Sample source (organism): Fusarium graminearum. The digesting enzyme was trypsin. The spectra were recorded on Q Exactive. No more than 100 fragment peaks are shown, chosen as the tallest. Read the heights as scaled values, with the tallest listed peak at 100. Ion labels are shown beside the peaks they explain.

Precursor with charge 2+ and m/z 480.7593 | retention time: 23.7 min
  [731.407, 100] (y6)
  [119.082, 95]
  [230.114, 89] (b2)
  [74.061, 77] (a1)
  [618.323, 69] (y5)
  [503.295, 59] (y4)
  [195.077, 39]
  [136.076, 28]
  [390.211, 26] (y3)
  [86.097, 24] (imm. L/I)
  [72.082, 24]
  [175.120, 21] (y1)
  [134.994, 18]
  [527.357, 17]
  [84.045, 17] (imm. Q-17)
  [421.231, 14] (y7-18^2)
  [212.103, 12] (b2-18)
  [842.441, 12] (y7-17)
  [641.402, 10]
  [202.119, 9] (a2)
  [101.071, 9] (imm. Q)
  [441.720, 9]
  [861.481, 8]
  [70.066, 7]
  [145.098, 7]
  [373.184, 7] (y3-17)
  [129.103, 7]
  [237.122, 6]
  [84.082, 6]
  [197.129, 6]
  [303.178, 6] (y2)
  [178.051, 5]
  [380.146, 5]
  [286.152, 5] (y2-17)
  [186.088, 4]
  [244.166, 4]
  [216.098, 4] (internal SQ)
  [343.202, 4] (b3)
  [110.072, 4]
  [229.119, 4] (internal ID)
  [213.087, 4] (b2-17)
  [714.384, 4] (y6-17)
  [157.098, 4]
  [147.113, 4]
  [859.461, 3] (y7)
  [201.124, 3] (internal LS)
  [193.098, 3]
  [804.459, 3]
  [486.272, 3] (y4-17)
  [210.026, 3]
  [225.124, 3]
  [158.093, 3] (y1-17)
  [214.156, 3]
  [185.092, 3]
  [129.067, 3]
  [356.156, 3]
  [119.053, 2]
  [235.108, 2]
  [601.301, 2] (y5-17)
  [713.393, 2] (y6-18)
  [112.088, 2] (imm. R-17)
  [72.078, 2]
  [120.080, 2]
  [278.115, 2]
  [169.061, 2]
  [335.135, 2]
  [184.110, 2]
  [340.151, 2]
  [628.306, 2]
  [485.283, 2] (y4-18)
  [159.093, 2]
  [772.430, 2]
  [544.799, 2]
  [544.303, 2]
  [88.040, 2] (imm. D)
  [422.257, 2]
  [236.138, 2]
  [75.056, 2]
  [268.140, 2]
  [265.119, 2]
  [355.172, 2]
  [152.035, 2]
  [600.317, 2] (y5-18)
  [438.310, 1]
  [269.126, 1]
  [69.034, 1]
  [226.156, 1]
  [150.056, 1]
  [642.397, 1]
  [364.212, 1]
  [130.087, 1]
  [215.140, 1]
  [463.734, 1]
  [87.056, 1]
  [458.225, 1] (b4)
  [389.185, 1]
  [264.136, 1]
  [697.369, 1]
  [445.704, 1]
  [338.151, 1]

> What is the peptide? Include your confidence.
- TQIDLSQR | high

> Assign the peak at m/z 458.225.
m/z 458.225, ion b4, the first 4 residues (TQID), charge 1+.

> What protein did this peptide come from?
Eukaryotic translation initiation factor 3 subunit F (FUG_LOCUS35227, A0A2H3FKM3, Gibberella zeae), residues 297 to 304.

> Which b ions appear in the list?
b2, b3 and b4.